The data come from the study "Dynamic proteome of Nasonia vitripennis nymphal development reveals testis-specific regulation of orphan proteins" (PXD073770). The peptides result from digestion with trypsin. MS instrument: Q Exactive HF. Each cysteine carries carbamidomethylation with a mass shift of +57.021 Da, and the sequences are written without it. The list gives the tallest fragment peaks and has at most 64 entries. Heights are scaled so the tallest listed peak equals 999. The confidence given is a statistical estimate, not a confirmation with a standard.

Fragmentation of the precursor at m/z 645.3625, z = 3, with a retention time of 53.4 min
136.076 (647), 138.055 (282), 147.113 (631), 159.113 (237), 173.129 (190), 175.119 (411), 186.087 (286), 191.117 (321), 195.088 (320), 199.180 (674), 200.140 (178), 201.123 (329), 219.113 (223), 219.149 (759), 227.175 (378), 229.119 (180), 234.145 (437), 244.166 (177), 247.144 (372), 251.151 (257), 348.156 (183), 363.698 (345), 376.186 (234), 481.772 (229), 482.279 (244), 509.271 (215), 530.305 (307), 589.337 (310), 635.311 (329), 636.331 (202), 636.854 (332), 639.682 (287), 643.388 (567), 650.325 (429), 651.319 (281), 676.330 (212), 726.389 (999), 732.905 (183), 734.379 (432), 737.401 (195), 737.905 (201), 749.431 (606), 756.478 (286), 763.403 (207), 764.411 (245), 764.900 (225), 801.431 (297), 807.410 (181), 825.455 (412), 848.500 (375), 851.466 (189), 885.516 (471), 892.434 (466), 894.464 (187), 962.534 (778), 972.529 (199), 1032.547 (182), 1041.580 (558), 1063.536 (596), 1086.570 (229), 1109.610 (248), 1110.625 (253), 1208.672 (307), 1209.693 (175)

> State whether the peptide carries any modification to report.
None to report.

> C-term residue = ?
The residue is lysine (K).

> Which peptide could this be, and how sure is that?
1. APIRPDVVNFVHQQVSK | 90%

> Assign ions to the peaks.
147.113	y1
234.145	y2
363.698	y6(2+)
481.772	b9(2+)
589.337	y5
639.682	parent-NH3(3+)
726.389	y6
737.401	b13(2+)
737.905	b13(2+) isotope
749.431	b7
801.431	b14(2+)
825.455	y7
848.500	b8
962.534	b9
972.529	y8
1086.570	y9
1109.610	b10
1208.672	b11

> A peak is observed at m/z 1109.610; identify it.
The signal at m/z 1109.610 is annotated b10: the first 10 residues (APIRPDVVNF), charge 1+.

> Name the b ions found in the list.
b7, b8, b9, b10, b11, b13 and b14.

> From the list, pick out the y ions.
y1, y2, y5, y6, y7, y8 and y9.